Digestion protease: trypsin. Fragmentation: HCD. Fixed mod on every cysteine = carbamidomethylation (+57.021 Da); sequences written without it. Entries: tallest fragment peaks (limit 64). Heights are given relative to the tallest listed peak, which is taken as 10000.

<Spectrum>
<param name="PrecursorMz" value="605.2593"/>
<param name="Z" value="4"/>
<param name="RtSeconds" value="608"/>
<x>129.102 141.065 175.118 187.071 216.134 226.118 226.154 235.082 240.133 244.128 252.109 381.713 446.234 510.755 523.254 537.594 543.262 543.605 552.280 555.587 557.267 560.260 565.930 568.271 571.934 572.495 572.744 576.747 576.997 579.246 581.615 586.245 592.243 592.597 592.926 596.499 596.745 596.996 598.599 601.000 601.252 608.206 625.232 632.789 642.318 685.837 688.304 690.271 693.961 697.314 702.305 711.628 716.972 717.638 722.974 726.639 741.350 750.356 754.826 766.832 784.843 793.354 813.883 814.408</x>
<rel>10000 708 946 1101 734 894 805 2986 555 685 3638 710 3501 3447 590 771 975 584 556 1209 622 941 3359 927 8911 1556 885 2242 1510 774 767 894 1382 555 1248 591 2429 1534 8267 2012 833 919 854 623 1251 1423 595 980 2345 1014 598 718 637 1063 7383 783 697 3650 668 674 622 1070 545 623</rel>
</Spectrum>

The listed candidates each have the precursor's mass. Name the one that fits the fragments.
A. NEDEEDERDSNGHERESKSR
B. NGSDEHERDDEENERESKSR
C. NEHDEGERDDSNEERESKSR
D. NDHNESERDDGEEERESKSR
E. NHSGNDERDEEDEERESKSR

E
Matched b and y ions by option: 3 for A, 3 for B, 6 for C, 4 for D and 14 for E.

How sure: 99%
Fragment assignments: {"175.118": "y1", "235.082": "b2-NH3", "252.109": "b2", "381.713": "y6^2+", "446.234": "y7^2+", "510.755": "y8^2+", "555.587": "y13^3+", "568.271": "y9^2+", "576.747": "y19^4+", "576.997": "y19^4+ 13C", "598.599": "y14^3+", "601.000": "prec-NH3^4+", "601.252": "prec-NH3^4+ 13C", "608.206": "b6-NH3", "625.232": "b6", "632.789": "y10^2+", "688.304": "y11-H2O^2+", "693.961": "y17^3+", "697.314": "y11^2+", "722.974": "y18^3+", "754.826": "y12^2+"}